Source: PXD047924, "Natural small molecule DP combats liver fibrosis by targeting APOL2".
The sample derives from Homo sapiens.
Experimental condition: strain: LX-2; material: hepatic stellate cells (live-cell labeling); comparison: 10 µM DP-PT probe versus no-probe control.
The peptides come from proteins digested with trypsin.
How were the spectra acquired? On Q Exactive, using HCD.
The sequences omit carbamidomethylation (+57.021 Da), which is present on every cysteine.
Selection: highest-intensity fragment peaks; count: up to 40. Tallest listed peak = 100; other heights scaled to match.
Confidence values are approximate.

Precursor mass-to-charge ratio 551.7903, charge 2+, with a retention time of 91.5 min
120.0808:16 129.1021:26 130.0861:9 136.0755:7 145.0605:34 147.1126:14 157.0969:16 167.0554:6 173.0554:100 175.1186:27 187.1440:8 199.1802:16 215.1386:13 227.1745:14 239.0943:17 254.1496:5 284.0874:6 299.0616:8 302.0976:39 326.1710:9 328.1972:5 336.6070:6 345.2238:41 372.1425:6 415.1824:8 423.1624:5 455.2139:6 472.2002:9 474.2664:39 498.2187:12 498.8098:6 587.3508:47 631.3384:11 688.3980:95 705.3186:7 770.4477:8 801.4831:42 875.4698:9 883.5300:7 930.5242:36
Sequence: (+43.01)-EELTLEGIR
Confidence: high
Also possible: none found
Modifications: carbamylation on the N-terminus
Calculated monoisotopic mass: 1101.5666 Da
Precursor mass error: -0.5 ppm
Intensity explained: 70%
Bonds covered: 7 of 8
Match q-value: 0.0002
Species: Homo sapiens
Residues whose order the peaks leave open: G7-I8
Assigned peaks: 175.1186 [y1+], 345.2238 [y3+], 474.2664 [y4+], 587.3508 [y5+], 688.3980 [y6+], 801.4831 [y7+], 930.5242 [y8+], 173.0554 [b1+], 302.0976 [b2+], 415.1824 [b3+], 328.1972 [y3-NH3+], 284.0874 [b2-H2O+], 498.2187 [b4-H2O+], 145.0605 [a1+], 187.1440 [int. LT-CO], 215.1386 [int. LT]